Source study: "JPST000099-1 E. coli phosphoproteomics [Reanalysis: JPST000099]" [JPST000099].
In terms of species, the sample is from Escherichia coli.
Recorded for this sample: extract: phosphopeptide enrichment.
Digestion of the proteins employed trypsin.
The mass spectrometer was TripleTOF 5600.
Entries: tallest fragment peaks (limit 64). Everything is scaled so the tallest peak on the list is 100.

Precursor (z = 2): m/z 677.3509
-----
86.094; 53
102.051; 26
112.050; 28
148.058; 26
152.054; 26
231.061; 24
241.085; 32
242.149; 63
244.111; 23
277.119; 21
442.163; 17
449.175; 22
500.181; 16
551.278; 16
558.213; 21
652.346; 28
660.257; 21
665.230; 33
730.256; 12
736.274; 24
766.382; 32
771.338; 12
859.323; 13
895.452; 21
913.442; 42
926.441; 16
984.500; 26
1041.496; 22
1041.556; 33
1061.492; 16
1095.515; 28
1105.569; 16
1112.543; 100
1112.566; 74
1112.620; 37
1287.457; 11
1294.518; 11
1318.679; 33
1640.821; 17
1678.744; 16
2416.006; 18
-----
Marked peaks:
| m/z | ion |
|---|---|
| 652.35 | y5 |
| 766.38 | y6 |
| 913.44 | y7 |
| 984.50 | y8 |
| 1041.50 | y9 |
| 1112.54 | y10 |
| 242.15 | b2 |
| 895.45 | y7-H2O |
| 1095.52 | y10-NH3 |
| 86.09 | immonium L/I |
Proposed sequence: LQAGAFNYSLNR [very high, 99%]
Modifications: none; Chemical formula: C60H92N18O18; Calculated monoisotopic mass: 1352.6837 Da; Matched intensity: 37%; Backbone bonds with an ion: 6 of 11; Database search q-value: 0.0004; Protein match: Antigen 43 (flu, P39180); Order not fixed by the main ion series: L1-Q2, Y8-R12